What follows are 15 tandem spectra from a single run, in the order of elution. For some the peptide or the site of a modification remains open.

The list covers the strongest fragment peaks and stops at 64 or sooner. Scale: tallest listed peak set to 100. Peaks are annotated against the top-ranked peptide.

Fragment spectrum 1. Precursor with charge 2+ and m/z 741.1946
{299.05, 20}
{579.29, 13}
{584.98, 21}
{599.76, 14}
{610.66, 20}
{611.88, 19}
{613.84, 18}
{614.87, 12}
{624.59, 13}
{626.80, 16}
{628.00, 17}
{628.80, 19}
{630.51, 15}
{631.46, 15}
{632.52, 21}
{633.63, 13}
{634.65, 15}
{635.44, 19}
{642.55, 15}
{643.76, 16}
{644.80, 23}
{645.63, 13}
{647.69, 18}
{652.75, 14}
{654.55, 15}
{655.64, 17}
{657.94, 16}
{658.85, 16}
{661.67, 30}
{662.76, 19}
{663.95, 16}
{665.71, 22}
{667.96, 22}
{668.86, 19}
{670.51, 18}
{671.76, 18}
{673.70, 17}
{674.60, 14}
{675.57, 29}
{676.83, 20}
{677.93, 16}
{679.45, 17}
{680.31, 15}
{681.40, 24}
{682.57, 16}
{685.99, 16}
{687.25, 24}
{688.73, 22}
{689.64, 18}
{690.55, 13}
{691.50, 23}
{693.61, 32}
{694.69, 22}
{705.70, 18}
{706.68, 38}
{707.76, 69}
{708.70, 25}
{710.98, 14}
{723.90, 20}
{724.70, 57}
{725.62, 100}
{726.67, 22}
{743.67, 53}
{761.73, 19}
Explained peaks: no assignments
Candidate peptides: unassigned

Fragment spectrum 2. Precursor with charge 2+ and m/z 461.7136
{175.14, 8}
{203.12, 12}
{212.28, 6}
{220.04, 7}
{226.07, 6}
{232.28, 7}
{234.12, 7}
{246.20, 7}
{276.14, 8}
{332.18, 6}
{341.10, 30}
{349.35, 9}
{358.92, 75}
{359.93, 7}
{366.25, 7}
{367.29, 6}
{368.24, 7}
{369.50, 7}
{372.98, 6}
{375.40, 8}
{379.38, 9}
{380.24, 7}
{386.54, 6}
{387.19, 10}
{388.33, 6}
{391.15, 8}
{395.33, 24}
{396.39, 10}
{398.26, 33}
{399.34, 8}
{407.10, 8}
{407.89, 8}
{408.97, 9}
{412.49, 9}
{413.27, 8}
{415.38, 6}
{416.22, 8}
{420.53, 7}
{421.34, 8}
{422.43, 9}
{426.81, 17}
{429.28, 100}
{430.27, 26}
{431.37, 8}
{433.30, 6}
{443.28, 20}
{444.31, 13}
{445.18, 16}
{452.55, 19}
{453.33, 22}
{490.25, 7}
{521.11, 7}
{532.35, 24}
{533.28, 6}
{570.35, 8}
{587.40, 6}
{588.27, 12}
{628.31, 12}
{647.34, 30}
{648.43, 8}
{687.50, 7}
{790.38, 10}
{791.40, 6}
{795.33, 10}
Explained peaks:
* 175.14 = y1 +R
* 232.28 = y2 +G
* 395.33 = y3 +Y
* 532.35 = y4 +H
* 647.34 = y5 +D
* 276.14 = b2 +M[+15.9949]K
* 391.15 = b3 +D
* 533.28 = y4 13C
* 648.43 = y5 13C
Candidate peptides:
- M[+15.9949]KDHYGR: 90%

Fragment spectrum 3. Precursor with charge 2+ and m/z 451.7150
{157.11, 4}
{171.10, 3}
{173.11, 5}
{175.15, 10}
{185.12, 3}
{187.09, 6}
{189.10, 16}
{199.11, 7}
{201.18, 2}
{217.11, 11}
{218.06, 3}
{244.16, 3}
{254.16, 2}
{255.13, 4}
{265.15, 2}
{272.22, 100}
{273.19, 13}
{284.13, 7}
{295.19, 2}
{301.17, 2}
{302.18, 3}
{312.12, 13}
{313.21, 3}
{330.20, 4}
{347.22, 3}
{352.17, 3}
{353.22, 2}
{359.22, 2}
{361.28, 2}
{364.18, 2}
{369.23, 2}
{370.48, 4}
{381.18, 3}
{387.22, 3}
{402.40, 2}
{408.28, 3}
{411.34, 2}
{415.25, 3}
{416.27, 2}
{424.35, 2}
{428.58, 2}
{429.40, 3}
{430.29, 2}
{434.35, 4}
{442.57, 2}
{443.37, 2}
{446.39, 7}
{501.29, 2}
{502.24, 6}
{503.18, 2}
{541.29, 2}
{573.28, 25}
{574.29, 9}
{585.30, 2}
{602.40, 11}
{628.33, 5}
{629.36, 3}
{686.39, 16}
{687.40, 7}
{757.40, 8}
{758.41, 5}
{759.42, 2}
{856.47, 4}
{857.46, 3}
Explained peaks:
* 175.15 = y1 +R
* 272.22 = y2 +P
* 387.22 = y3 +D
* 502.24 = y4 +D
* 573.28 = y5 +A
* 686.39 = y6 +L
* 217.11 = b2 +DT
* 330.20 = b3 +L
* 157.11 = y1-H2O
* 254.16 = y2-H2O
* 255.13 = y2-NH3
* 369.23 = y3-H2O
* 199.11 = b2-H2O
* 312.12 = b3-H2O
* 189.10 = a2
* 302.18 = a3
* 503.18 = y4 13C
* 574.29 = y5 13C
* 687.40 = y6 13C
Candidate peptides:
- DTLADDPR: 95%

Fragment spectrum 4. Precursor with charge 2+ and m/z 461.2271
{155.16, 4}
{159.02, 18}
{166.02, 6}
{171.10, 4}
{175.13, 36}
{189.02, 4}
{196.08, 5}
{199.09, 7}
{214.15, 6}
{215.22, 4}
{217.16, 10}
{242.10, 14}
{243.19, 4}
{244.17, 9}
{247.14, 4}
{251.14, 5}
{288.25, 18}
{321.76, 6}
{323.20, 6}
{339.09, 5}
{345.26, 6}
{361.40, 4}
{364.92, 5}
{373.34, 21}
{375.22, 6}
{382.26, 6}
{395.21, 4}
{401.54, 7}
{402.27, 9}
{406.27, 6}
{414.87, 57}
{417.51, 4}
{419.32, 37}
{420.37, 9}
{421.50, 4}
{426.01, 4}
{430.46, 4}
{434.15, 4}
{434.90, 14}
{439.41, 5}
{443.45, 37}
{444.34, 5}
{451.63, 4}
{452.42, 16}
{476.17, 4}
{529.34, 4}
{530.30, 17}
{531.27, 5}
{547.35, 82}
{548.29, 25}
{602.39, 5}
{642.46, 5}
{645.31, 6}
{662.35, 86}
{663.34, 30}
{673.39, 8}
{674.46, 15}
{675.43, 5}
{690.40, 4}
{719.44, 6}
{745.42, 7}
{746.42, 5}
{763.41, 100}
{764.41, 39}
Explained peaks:
* 175.13 = y1 +R
* 288.25 = y2 +I
* 419.32 = y3 +M
* 547.35 = y4 +Q
* 662.35 = y5 +D
* 763.41 = y6 +T
* 159.02 = b2 +GT
* 375.22 = b4 +TD
* 402.27 = y3-NH3
* 529.34 = y4-H2O
* 530.30 = y4-NH3
* 645.31 = y5-NH3
* 745.42 = y6-H2O
* 373.34 = y6-H2O 2+
* 242.10 = b3-H2O
* 452.42 = parent-H2O 2+
* 420.37 = y3 13C
* 531.27 = y4-NH3 13C
* 548.29 = y4 13C
* 663.34 = y5 13C
* 764.41 = y6 13C
Candidate peptides:
- GTTDQMIR: 95%

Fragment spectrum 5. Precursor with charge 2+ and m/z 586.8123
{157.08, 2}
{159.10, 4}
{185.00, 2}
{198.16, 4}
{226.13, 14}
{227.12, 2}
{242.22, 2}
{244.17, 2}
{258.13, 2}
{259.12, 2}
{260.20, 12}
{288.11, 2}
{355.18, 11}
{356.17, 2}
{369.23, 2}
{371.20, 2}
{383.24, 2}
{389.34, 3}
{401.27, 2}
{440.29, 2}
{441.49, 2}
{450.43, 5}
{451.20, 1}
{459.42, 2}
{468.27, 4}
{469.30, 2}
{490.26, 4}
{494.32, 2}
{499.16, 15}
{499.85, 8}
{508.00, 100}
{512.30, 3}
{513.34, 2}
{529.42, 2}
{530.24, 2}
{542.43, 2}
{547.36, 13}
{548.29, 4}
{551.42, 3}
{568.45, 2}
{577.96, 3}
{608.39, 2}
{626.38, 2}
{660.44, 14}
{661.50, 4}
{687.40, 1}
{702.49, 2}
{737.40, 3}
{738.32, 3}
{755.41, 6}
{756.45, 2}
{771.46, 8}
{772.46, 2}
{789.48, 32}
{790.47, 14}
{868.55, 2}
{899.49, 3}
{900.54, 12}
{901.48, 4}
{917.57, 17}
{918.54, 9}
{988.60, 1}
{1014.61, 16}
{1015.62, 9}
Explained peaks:
* 260.20 = y2 +LK
* 389.34 = y3 +E
* 490.26 = y4 +T
* 547.36 = y5 +G
* 660.44 = y6 +L
* 789.48 = y7 +E
* 917.57 = y8 +Q
* 1014.61 = y9 +P
* 508.00 = y9 2+
* 551.42 = y10 2+ +S
* 159.10 = b2 +AS
* 626.38 = b6
* 371.20 = y3-H2O
* 771.46 = y7-H2O
* 899.49 = y8-H2O
* 900.54 = y8-NH3
* 450.43 = y8-H2O 2+
* 608.39 = b6-H2O
* 577.96 = parent-H2O 2+
* 548.29 = y5 13C
* 661.50 = y6 13C
* 790.47 = y7 13C
* 901.48 = y8-NH3 13C
* 918.54 = y8 13C
* 1015.62 = y9 13C
Candidate peptides:
- ASPQELGTELK: 99%

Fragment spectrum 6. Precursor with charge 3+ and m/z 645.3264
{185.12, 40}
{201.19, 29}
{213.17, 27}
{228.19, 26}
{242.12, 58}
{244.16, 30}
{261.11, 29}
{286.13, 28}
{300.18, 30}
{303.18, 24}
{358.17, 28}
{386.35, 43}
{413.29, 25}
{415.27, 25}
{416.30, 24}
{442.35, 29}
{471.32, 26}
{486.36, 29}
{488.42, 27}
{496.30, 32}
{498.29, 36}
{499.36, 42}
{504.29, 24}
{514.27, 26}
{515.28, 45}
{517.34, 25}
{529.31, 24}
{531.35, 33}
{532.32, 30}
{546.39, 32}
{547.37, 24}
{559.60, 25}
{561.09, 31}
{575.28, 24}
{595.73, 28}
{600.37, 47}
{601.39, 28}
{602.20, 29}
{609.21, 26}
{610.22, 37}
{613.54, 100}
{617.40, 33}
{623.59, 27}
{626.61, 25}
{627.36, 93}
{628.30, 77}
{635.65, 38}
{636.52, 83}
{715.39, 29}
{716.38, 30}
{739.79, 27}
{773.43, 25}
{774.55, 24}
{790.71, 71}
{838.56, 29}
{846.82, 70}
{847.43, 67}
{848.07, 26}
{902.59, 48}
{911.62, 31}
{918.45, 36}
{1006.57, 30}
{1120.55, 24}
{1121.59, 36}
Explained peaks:
* 600.37 = y4
* 715.39 = y5 +D
* 358.17 = y5 2+
* 1006.57 = y7 +KY
* 1121.59 = y8 +D
* 561.09 = y8 2+
* 739.79 = y12 2+
* 790.71 = y13 2+ +T
* 846.82 = y14 2+ +L
* 242.12 = b2 +IQ
* 610.22 = b11 2+
Candidate peptides:
- IQLTGTQADKYDVYYR: 80%

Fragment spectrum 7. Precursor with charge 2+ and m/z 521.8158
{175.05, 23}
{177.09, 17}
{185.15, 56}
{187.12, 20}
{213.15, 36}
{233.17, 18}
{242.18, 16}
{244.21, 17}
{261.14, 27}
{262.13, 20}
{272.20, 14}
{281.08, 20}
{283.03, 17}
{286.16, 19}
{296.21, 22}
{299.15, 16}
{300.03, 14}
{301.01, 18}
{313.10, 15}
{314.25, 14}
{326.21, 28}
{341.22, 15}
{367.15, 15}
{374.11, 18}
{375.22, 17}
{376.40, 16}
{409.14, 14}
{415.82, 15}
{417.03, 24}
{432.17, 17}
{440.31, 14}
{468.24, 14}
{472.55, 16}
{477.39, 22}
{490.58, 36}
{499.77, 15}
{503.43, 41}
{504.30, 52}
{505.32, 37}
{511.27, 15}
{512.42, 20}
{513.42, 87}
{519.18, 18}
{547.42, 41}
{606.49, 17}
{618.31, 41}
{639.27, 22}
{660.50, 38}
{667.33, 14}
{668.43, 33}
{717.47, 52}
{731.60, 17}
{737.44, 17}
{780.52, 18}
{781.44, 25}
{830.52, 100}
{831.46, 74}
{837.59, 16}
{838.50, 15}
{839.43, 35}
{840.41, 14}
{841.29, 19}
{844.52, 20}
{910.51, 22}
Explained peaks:
* 175.05 = y1 +R
* 262.13 = y2 +S
* 618.31 = y5 +INE
* 717.47 = y6 +V
* 830.52 = y7 +L
* 415.82 = y7 2+
* 213.15 = b2 +IV
* 326.21 = b3 +L
* 781.44 = b7
* 374.11 = y3-NH3
* 185.15 = a2
Candidate peptides:
- IVLVINESR: 85%

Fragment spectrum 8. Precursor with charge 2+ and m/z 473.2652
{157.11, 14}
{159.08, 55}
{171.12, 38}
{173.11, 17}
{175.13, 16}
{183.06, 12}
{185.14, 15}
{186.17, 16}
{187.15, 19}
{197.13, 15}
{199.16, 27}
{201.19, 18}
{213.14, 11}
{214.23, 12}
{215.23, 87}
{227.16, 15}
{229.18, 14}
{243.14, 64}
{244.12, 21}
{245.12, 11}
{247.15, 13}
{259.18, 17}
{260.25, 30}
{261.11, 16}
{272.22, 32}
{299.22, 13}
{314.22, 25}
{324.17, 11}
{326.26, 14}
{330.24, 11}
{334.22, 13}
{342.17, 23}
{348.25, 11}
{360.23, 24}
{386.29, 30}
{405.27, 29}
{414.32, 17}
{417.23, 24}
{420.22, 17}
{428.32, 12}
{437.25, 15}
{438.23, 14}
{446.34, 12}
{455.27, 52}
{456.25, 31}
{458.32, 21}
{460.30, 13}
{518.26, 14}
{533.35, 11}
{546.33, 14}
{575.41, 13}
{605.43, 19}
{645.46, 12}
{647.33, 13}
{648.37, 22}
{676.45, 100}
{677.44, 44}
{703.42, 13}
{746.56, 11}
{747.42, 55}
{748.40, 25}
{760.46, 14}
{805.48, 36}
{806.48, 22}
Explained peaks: no assignments
Candidate peptides: not identified

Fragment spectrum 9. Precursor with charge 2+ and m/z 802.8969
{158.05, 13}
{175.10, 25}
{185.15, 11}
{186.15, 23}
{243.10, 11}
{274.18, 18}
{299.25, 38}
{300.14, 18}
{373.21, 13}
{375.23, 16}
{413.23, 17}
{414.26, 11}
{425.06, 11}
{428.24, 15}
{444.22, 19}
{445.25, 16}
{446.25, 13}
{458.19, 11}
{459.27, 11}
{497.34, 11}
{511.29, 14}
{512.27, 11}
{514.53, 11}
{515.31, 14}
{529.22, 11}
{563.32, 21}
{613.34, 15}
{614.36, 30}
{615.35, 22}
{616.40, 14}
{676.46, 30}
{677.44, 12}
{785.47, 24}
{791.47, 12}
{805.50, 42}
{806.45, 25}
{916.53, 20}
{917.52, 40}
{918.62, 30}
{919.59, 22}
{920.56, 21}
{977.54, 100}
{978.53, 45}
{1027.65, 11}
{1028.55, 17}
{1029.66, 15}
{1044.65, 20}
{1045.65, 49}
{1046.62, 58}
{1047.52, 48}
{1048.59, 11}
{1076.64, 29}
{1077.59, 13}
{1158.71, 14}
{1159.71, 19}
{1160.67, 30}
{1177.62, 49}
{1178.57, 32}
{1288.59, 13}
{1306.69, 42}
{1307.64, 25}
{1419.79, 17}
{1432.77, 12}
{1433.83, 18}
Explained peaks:
* 175.10 = y1 +R
* 375.23 = y3 +SI
* 563.32 = y5 +GM
* 676.46 = y6 +I
* 791.47 = y7 +D
* 920.56 = y8 +E
* 977.54 = y9 +G
* 1076.64 = y10 +V
* 1177.62 = y11 +T
* 1306.69 = y12 +E
* 1419.79 = y13 +L
* 186.15 = b2 +NA
* 299.25 = b3 +L
* 428.24 = b4 +E
* 529.22 = b5 +T
* 511.29 = b5-H2O
* 677.44 = y6 13C
* 978.53 = y9 13C
* 1077.59 = y10 13C
* 1178.57 = y11 13C
* 1307.64 = y12 13C
Candidate peptides:
- NALETVGEDIGMSIR: 90%

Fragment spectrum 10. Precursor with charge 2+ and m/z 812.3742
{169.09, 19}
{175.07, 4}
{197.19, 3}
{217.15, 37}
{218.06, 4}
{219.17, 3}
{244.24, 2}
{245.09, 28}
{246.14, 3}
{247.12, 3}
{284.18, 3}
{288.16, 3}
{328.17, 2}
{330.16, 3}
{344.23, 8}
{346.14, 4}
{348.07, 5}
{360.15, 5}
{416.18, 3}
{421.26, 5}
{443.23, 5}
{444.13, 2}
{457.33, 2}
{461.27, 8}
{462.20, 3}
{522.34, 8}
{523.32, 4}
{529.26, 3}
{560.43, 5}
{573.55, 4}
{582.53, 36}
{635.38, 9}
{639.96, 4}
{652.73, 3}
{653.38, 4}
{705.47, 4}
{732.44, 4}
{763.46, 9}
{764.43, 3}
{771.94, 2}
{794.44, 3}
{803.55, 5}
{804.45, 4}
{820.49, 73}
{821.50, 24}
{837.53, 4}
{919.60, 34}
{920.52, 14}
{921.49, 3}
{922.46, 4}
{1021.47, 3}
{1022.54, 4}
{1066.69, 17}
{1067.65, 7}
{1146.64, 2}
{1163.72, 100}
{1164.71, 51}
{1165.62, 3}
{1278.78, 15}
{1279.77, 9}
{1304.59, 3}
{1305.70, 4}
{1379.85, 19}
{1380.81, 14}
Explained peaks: no assignments
Candidate peptides: unassigned

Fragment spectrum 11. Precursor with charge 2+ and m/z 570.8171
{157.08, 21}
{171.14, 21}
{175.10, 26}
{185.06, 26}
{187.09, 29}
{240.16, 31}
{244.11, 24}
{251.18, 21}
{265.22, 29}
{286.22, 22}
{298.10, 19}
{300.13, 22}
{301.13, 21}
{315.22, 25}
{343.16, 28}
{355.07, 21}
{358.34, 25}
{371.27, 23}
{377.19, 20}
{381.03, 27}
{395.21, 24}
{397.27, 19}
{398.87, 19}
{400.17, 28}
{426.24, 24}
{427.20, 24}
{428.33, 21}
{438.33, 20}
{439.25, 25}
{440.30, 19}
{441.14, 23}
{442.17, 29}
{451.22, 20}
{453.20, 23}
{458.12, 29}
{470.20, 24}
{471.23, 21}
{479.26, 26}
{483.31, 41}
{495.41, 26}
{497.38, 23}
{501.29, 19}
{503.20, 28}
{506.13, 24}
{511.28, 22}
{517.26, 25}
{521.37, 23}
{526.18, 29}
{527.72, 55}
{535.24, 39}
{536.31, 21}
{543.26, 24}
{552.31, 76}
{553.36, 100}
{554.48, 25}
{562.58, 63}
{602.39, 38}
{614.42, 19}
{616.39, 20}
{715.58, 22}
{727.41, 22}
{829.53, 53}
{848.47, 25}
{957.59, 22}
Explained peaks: no assignments
Candidate peptides: no reliable match

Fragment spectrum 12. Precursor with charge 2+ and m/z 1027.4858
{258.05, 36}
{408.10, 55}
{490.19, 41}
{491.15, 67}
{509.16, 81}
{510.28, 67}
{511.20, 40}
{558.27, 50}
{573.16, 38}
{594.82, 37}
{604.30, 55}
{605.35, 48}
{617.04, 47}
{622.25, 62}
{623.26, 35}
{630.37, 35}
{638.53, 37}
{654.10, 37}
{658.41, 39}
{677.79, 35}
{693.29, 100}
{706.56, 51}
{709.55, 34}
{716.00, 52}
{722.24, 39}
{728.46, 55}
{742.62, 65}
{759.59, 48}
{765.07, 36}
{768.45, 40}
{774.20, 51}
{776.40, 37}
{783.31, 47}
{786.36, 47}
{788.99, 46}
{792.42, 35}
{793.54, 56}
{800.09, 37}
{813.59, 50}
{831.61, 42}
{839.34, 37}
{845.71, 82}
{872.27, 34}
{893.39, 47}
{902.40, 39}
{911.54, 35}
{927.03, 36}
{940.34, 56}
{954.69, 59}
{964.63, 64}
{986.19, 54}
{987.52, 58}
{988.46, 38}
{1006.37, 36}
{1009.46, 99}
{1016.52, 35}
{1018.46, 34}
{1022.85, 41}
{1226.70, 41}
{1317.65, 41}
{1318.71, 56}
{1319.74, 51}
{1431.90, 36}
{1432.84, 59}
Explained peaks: no assignments
Candidate peptides: none found

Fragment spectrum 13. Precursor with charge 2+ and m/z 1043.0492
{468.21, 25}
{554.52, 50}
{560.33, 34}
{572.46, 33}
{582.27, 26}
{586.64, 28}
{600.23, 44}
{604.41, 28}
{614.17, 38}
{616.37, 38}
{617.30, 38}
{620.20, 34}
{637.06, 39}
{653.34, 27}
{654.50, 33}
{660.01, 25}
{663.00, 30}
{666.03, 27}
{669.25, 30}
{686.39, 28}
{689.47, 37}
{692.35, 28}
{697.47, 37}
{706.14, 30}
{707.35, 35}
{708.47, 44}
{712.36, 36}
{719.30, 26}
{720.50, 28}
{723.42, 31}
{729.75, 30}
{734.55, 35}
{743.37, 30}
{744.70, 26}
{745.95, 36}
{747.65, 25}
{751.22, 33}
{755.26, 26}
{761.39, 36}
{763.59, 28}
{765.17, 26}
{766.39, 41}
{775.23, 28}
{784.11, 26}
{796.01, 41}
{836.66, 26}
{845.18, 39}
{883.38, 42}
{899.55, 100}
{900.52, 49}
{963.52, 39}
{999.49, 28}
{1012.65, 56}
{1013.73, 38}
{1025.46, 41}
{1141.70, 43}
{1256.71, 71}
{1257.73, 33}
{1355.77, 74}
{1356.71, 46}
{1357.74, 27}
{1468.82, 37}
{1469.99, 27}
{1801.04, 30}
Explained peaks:
* 560.33 = y5
* 689.47 = y6 +E
* 899.55 = y8 +PL
* 1012.65 = y9 +L
* 1141.70 = y10 +E
* 1256.71 = y11 +D
* 1355.77 = y12 +V
* 1468.82 = y13 +L
* 1801.04 = y16 +SNM
* 617.30 = b6
* 468.21 = b5-H2O
* 600.23 = b6-NH3
* 712.36 = b7-H2O
* 900.52 = y8 13C
* 1013.73 = y9 13C
* 1257.73 = y11 13C
* 1356.71 = y12 13C
* 1469.99 = y13 13C
Candidate peptides:
- NGLSNMLVDELPLESLVNK: 99%

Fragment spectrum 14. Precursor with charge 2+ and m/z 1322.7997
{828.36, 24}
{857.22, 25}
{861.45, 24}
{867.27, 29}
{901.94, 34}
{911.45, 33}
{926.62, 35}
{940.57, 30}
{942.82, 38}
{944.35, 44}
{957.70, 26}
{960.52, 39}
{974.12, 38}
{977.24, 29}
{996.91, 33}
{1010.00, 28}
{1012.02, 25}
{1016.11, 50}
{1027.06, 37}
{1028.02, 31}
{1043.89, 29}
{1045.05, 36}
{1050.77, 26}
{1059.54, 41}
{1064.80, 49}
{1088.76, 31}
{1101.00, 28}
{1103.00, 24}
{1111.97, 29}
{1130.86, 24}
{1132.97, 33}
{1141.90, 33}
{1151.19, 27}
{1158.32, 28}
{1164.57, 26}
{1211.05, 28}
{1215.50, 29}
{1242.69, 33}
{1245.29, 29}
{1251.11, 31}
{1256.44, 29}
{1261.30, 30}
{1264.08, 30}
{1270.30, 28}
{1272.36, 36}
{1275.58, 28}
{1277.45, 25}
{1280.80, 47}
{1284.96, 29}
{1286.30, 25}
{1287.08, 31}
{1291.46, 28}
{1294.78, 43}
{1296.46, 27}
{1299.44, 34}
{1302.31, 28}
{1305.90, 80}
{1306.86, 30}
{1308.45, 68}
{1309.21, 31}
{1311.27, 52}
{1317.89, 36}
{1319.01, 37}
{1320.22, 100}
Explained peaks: no assignments
Candidate peptides: unidentified

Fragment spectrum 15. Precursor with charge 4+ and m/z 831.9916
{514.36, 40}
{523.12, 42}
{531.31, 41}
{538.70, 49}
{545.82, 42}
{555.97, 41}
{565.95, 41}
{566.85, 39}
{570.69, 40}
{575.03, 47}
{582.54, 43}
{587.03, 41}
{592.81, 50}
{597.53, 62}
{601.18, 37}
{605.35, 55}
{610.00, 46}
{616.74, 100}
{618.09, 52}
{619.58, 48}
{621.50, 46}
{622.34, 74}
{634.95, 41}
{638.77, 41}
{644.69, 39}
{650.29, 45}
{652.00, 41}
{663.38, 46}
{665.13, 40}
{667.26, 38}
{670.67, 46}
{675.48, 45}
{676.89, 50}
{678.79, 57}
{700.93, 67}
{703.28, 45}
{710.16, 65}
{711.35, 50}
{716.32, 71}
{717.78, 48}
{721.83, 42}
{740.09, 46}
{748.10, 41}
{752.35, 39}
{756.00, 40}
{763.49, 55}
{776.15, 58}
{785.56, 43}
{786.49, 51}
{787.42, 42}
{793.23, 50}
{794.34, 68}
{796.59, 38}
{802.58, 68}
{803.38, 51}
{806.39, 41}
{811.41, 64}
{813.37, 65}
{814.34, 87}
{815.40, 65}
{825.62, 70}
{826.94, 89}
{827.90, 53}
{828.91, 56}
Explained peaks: no assignments
Candidate peptides: no reliable match

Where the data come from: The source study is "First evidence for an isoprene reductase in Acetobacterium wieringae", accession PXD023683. Sample details: organism: enrichment culture (Acetobacterium wieringae and Comamonas sp.); material: cells; medium: H2/bicarbonate minimal medium; treatment: no isoprene; time: 10 days. enzyme=trypsin. MS/MS on Orbitrap Fusion Lumos, fragmentation by HCD. Fragments were measured at unit resolution, so match them within 0.5 m/z.